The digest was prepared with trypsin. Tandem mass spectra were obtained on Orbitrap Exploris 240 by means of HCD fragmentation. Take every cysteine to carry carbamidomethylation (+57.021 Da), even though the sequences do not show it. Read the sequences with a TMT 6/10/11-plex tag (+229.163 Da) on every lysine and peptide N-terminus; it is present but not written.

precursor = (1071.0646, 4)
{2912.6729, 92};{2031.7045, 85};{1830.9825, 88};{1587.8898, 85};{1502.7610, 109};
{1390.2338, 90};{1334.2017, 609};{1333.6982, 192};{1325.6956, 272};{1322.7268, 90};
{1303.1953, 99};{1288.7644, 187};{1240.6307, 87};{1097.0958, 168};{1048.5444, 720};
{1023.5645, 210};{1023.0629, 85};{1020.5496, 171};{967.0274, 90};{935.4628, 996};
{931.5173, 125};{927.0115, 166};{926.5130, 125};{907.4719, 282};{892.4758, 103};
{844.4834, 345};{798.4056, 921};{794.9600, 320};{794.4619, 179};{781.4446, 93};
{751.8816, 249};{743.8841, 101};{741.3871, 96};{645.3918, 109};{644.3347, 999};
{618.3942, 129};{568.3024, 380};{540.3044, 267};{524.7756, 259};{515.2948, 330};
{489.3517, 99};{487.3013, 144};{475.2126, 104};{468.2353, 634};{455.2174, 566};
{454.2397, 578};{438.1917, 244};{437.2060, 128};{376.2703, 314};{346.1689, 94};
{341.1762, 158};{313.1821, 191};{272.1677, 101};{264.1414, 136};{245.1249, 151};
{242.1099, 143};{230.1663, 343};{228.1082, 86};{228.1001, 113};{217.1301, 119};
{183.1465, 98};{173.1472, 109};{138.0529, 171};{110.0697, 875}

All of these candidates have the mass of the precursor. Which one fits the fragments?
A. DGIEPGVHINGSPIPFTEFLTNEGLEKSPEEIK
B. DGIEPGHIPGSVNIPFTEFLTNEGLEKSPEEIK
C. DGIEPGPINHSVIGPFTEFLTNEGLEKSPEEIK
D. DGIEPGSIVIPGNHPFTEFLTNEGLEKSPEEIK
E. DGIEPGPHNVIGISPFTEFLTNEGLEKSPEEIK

(B)
The b and y ions that match come to 15 for A, 19 for B, 13 for C, 13 for D and 13 for E.

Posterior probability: 0.98
Labelled peaks:
110.0697 → imm H
217.1301 → internal PF-CO
230.1663 → cleaved tag
242.1099 → internal PGS
245.1249 → internal PF
341.1762 → internal PGSV
346.1689 → internal PFT
376.2703 → y1+
455.2174 → internal PGSVN
468.2353 → b7++
475.2126 → internal PFTE
487.3013 → a3+
489.3517 → y2+
515.2948 → b3+
524.7756 → b8++
568.3024 → internal PGSVNI
618.3942 → y3+
644.3347 → b4+
741.3871 → b5+
751.8816 → b13++
794.4619 → y10++
794.9600 → y10++ M+1
798.4056 → b6+
844.4834 → y5+
907.4719 → a7+
931.5173 → y6+
935.4628 → b7+
1020.5496 → a8+
1023.0629 → y14++
1048.5444 → b8+
1288.7644 → y7+
1333.6982 → y19++
1390.2338 → y20++
1502.7610 → b13+
1830.9825 → y12+